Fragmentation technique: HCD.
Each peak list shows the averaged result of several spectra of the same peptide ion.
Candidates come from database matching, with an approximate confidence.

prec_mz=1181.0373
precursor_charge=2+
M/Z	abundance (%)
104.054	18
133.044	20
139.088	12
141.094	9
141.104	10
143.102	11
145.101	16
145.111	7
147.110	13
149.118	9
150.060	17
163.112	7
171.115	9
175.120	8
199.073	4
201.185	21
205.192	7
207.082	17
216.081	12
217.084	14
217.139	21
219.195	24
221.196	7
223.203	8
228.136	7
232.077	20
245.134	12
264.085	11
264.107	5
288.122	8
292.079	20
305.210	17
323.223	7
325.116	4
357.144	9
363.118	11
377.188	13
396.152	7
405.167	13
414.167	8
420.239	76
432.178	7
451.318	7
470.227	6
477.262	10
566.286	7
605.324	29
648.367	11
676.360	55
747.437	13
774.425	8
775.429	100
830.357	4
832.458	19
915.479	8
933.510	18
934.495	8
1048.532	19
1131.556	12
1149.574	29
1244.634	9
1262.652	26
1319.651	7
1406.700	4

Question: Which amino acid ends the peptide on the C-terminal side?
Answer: It is methionine (M).

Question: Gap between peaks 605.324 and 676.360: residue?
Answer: The separation is 71.036, consistent with alanine (A) at residue mass 71.037.

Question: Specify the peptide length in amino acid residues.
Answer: 21 residues in total.

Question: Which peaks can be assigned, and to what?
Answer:
Imm-M 104.054
Imm-C(cam) 133.044
y(1) 150.060
int AV 171.115
int TN(+0.98)-18 199.073
y(2) 207.082
int TN(+0.98) 217.084
int ML-28 217.139
int AVG 228.136
int AC(+57.02) 232.077
int ML 245.134
int C(+57.02)M-28 264.085
y(3) 264.107
int SEA 288.122
int C(+57.02)M 292.079
tag ion 305.210
int AC(+57.02)M 363.118
y(4) 377.188
int C(+57.02)ML 405.167
b(1) 420.239
b(2) 477.262
b(3) 605.324
a(4) 648.367
b(4) 676.360
a(5) 747.437
b(5) 775.429
b(6) 832.458
b(7)-18 915.479
b(7) 933.510
b(8) 1048.532
b(9)-18 1131.556
b(9) 1149.574
b(10)-18 1244.634
b(10) 1262.652
b(11) 1319.651
b(12) 1406.700

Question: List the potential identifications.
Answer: (+304.21)-N(+0.98)GQAVGTN(+0.98)TIGSSEAC(+57.02)MLGGM, secure, 99%

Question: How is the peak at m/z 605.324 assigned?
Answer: The signal at m/z 605.324 corresponds to b(3), namely the first 3 residues (NGQ), charge 1+.

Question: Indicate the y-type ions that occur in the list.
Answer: y1, y2, y3 and y4.

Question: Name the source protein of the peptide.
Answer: Glutamate decarboxylase alpha (gadA, P69908), residues 115 to 135 (shared; other genes: 1).

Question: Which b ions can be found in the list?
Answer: b1, b2, b3, b4, b5, b6, b7, b8, b9, b10, b11 and b12.